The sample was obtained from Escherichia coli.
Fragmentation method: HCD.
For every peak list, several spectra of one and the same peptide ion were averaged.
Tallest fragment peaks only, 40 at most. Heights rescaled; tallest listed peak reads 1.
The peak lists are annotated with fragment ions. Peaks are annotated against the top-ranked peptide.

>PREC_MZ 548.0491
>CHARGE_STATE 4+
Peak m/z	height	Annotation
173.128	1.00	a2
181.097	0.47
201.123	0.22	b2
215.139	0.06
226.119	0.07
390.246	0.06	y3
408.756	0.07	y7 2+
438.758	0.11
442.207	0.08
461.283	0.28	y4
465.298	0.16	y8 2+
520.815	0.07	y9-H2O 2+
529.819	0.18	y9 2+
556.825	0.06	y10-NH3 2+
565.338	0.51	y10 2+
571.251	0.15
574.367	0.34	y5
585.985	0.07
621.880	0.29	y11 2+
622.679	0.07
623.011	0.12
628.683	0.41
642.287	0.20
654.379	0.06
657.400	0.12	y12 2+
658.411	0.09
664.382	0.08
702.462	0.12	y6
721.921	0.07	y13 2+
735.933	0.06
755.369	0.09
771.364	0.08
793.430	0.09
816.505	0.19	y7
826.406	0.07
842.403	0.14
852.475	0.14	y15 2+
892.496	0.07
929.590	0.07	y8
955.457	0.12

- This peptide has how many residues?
  Number of residues: 19.

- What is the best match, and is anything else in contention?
  TVPM(+57.02)FNEALAELNKIASRK, good